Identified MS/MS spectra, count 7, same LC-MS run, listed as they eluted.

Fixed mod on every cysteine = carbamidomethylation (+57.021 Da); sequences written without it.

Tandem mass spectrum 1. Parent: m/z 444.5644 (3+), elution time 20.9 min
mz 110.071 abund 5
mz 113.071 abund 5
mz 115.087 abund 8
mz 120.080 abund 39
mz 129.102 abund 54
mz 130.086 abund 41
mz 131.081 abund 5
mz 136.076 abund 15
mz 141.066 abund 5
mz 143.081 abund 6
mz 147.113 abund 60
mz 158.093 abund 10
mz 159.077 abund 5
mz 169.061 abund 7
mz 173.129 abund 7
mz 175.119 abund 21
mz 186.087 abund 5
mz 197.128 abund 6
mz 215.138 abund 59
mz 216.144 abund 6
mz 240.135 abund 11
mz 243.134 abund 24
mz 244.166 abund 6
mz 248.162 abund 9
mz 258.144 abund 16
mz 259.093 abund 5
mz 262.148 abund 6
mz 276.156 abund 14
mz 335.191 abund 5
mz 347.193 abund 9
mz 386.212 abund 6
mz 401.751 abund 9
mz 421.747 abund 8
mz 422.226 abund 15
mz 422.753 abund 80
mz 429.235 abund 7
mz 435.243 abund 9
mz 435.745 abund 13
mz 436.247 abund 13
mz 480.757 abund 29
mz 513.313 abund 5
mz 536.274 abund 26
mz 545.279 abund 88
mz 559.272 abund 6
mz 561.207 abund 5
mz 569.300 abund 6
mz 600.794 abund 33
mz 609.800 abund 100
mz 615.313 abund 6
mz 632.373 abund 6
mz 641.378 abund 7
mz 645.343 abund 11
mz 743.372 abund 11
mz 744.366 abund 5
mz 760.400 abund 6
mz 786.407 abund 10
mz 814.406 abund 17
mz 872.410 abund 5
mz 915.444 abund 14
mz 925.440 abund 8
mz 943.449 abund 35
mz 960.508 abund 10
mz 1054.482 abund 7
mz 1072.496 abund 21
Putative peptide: LEESLREQAEK, probability 99%
Bonds covered: 7 of 10
Marked peaks: 129.10 -> y1-H2O, 130.09 -> y1-NH3, 147.11 -> y1, 215.14 -> a2, 216.14 -> a2 isotope, 243.13 -> b2, 258.14 -> y2-H2O, 259.09 -> int. EE, 276.16 -> y2, 347.19 -> y3, 480.76 -> y8²⁺, 536.27 -> y9-H2O²⁺, 545.28 -> y9²⁺, 600.79 -> y10-H2O²⁺, 609.80 -> y10²⁺, 743.37 -> y6-NH3, 760.40 -> y6, 960.51 -> y8

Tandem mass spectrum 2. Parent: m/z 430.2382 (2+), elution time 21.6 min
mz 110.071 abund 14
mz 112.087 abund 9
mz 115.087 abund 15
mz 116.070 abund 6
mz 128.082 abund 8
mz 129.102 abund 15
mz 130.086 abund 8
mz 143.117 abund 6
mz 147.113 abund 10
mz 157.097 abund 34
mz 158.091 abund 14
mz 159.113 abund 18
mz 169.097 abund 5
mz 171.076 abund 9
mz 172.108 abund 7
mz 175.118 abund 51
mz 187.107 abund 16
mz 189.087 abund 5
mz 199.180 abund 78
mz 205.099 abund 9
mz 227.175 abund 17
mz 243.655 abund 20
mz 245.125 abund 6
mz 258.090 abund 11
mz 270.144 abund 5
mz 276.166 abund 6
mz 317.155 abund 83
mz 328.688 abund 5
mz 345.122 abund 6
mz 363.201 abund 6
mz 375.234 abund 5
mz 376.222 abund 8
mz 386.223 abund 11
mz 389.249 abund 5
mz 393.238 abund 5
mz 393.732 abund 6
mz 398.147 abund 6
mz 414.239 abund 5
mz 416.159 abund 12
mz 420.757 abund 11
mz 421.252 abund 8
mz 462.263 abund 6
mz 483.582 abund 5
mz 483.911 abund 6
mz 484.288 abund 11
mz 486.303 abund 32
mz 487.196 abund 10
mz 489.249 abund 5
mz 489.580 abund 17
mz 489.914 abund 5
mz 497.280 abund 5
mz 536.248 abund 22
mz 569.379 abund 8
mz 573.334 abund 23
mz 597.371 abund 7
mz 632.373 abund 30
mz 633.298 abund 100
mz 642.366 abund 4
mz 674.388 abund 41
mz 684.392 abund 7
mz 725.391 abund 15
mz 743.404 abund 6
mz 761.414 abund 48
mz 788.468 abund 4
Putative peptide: LLPCSAAK, probability 95%
Bonds covered: 4 of 7
Marked peaks: 129.10 -> y1-H2O, 130.09 -> y1-NH3, 147.11 -> y1, 199.18 -> a2, 227.18 -> b2, 317.16 -> y6²⁺, 345.12 -> int. PCS, 376.22 -> y4, 416.16 -> int. PCSA, 487.20 -> int. PCSAA, 536.25 -> y5, 633.30 -> y6
Looks chimeric with: VSTSPLTR, 2+, precursor 430.75. Ions: 175.12 -> y1, 187.11 -> b2, 276.17 -> y2, 389.25 -> y3, 486.30 -> y4, 573.33 -> y5, 761.41 -> y7

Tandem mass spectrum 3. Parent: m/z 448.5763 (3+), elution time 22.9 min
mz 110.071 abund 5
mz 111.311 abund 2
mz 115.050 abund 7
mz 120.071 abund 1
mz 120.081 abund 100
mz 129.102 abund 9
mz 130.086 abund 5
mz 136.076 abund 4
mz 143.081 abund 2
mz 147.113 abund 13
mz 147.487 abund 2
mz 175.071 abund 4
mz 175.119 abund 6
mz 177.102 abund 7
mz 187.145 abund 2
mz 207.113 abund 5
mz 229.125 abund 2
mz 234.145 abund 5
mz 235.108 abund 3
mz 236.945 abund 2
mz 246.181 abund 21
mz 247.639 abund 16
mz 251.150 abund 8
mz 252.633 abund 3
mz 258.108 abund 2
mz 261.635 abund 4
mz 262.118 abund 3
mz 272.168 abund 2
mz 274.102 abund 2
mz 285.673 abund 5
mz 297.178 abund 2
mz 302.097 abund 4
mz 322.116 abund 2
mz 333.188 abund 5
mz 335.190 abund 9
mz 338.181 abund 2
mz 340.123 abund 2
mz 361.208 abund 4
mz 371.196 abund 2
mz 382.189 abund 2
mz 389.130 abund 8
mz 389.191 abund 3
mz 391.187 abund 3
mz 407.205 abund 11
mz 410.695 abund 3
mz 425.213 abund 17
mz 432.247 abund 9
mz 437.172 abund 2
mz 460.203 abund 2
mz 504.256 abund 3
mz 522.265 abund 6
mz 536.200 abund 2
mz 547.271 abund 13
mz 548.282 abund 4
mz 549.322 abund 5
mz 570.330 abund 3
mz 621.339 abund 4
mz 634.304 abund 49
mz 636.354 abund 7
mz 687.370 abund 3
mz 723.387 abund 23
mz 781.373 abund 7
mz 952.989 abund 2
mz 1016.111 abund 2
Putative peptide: LHSSPVSSTLTSK, probability 99%
Bonds covered: 10 of 12
Marked peaks: 110.07 -> H immonium, 129.10 -> y1-H2O, 130.09 -> y1-NH3, 147.11 -> y1, 234.15 -> y2, 251.15 -> b2, 252.63 -> b5-H2O²⁺, 261.64 -> b5²⁺, 335.19 -> y3, 338.18 -> b3, 389.19 -> b8-H2O²⁺, 407.21 -> b4-H2O, 425.21 -> b4, 504.26 -> b5-H2O, 522.27 -> b5, 549.32 -> y5, 621.34 -> b6, 636.35 -> y6, 723.39 -> y7

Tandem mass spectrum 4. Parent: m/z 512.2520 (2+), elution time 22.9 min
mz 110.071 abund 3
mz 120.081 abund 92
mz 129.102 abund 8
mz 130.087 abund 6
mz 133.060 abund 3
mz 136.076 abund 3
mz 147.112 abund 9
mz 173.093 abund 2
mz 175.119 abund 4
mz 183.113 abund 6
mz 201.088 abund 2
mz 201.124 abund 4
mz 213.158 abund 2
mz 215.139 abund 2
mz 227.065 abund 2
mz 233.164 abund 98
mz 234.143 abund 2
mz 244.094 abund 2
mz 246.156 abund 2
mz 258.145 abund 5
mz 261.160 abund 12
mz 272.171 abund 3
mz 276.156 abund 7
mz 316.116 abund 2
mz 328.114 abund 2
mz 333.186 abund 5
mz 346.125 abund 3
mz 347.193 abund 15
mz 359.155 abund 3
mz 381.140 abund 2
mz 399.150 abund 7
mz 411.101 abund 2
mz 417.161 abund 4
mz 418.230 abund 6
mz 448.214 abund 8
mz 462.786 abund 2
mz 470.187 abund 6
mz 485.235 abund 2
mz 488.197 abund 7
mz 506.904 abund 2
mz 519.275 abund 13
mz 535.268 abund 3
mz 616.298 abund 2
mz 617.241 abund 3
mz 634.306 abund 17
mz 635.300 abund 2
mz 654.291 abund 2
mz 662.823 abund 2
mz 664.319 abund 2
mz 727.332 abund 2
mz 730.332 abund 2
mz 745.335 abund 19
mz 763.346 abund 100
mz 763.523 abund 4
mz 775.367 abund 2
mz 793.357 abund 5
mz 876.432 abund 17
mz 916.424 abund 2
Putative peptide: FIEDTAAEK, probability 99%
Bonds covered: 8 of 8
Marked peaks: 120.08 -> F immonium, 129.10 -> y1-H2O, 130.09 -> y1-NH3, 147.11 -> y1, 173.09 -> int. TA, 201.09 -> int. AE, 233.16 -> a2, 258.15 -> y2-H2O, 261.16 -> b2, 276.16 -> y2, 328.11 -> int. EDT-H2O, 346.13 -> int. EDT, 347.19 -> y3, 359.16 -> int. DTAA, 417.16 -> int. EDTA, 418.23 -> y4, 519.28 -> y5, 616.30 -> y6-H2O, 634.31 -> y6, 730.33 -> b7-H2O, 745.34 -> y7-H2O, 763.35 -> y7, 876.43 -> y8

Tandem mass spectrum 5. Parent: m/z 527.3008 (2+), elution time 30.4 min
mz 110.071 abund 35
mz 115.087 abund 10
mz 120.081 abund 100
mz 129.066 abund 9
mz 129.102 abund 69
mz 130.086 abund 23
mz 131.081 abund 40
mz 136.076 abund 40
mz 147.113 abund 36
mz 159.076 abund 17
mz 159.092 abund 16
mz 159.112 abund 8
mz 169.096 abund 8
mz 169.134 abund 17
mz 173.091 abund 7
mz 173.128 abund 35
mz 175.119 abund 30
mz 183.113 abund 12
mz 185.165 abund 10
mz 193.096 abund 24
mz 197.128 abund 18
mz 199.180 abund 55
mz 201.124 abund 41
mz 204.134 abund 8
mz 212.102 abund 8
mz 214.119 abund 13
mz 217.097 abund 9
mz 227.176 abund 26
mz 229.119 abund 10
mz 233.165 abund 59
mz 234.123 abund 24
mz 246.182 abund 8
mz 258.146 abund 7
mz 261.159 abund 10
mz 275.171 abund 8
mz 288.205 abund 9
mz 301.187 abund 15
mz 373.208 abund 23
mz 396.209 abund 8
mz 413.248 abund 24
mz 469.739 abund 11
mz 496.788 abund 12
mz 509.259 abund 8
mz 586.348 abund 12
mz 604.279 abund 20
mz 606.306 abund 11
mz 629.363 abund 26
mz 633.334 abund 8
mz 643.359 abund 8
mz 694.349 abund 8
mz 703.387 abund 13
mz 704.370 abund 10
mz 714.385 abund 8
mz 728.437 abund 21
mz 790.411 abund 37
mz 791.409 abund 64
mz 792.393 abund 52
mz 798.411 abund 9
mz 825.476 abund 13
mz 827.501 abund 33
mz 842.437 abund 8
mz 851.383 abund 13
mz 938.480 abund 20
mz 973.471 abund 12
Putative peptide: DIPVTVQPGK, probability 99%
Bonds covered: 6 of 9
Marked peaks: 129.10 -> y1-H2O, 130.09 -> y1-NH3, 147.11 -> y1, 201.12 -> a2, 204.13 -> y2, 229.12 -> b2, 301.19 -> y3, 413.25 -> y8²⁺, 629.36 -> y6, 728.44 -> y7, 825.48 -> y8

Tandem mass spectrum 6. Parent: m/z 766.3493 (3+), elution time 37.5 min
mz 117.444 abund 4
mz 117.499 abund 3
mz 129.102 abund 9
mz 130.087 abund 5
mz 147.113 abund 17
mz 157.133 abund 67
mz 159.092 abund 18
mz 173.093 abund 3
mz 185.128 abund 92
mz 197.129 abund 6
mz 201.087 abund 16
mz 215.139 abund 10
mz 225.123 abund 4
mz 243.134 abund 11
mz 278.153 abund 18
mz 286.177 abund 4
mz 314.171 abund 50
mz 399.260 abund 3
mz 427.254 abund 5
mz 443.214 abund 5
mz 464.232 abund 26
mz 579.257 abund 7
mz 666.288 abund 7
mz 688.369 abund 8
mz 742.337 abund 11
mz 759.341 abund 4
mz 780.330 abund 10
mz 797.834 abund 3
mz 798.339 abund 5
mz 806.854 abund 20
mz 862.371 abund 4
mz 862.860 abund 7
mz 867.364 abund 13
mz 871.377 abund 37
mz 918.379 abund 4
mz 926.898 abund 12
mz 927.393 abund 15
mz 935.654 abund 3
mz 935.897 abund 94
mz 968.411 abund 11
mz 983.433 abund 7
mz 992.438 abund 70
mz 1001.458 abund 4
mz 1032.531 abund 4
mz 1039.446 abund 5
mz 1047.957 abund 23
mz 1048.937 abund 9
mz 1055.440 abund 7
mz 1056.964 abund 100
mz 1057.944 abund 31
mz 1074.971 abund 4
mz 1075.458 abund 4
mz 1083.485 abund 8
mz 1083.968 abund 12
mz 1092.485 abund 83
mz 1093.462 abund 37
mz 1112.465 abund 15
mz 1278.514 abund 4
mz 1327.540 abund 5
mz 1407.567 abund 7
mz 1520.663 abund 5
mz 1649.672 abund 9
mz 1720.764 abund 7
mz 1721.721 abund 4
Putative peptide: IAELEEERSQGSTSNSDWMK, probability 99%
Bonds covered: 18 of 19
Marked peaks: 129.10 -> y1-H2O, 130.09 -> y1-NH3, 147.11 -> y1, 157.13 -> a2, 159.09 -> W immonium, 173.09 -> int. AE-CO, 185.13 -> b2, 201.09 -> int. AE, 215.14 -> int. EL-CO, 225.12 -> int. EL-H2O, 243.13 -> int. EL, 278.15 -> y2, 286.18 -> a3, 314.17 -> b3, 399.26 -> a4, 427.25 -> b4, 443.21 -> int. AELE, 464.23 -> y3, 579.26 -> y4, 666.29 -> y5, 742.34 -> y13²⁺, 780.33 -> y6, 798.34 -> y14-NH3²⁺, 806.85 -> y14²⁺, 862.37 -> y15-H2O²⁺, 862.86 -> y15-NH3²⁺, 867.36 -> y7, 871.38 -> y15²⁺, 926.90 -> y16-H2O²⁺, 927.39 -> y16-NH3²⁺, 935.90 -> y16²⁺, 968.41 -> y8, 983.43 -> y17-H2O²⁺, 992.44 -> y17²⁺, 1047.96 -> y18-H2O²⁺, 1055.44 -> y9, 1056.96 -> y18²⁺, 1083.49 -> y19-H2O²⁺, 1083.97 -> y19-NH3²⁺, 1092.49 -> y19²⁺, 1112.47 -> y10, 1327.54 -> y12

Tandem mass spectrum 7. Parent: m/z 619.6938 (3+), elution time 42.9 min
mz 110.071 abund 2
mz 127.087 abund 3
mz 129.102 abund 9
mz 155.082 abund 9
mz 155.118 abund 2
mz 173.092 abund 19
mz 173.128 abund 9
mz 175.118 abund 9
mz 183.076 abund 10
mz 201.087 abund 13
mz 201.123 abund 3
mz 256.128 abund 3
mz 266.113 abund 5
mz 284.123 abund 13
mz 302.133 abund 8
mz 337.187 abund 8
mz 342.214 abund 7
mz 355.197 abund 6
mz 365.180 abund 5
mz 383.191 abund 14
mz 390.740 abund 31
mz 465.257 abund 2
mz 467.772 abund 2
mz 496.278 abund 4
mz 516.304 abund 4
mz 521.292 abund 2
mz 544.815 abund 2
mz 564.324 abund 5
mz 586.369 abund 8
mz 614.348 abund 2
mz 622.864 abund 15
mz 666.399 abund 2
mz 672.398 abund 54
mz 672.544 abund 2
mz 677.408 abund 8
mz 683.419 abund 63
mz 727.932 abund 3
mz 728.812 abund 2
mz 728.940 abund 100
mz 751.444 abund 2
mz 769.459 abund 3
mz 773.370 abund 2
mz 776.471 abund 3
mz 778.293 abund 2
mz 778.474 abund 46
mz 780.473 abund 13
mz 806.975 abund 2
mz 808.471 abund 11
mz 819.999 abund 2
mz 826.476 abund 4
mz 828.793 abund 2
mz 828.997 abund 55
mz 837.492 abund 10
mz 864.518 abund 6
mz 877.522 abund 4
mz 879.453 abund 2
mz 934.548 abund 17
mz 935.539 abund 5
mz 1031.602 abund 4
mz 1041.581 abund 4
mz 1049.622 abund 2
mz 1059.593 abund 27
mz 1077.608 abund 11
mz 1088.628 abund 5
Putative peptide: EATVLVRGPPGPPGGVVVR, probability 99%
Bonds covered: 14 of 18
Marked peaks: 127.09 -> int. GP-CO, 155.08 -> int. GP, 173.09 -> a2, 173.13 -> int. TV-CO, 175.12 -> y1, 183.08 -> b2-H2O, 201.09 -> b2, 201.12 -> int. TV, 284.12 -> b3-H2O, 302.13 -> b3, 342.21 -> y7²⁺, 383.19 -> b4-H2O, 390.74 -> y8²⁺, 467.77 -> y10²⁺, 496.28 -> b5-H2O, 516.30 -> y11²⁺, 544.82 -> y12²⁺, 586.37 -> y6, 614.35 -> y13-NH3²⁺, 622.86 -> y13²⁺, 666.40 -> y7-NH3, 672.40 -> y14²⁺, 683.42 -> y7, 728.94 -> y15²⁺, 751.44 -> b7-H2O, 769.46 -> b7, 778.47 -> y16²⁺, 780.47 -> y8, 808.47 -> b8-H2O, 820.00 -> y17-H2O²⁺, 826.48 -> b8, 829.00 -> y17²⁺, 837.49 -> y9, 864.52 -> y18²⁺, 934.55 -> y10, 1031.60 -> y11, 1059.59 -> b11-H2O, 1077.61 -> b11, 1088.63 -> y12

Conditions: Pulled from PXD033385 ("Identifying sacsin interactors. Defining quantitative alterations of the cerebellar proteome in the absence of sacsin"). Species in the dataset: Homo sapiens and Mus musculus. Sample conditions: strain: C57BL/6; material: cerebellum; genotype: Sacs knockout; extract: whole tissue lysate (8 M urea); method: Orbitrap Exploris 480. The enzyme used for digestion was trypsin. Fragmentation: HCD.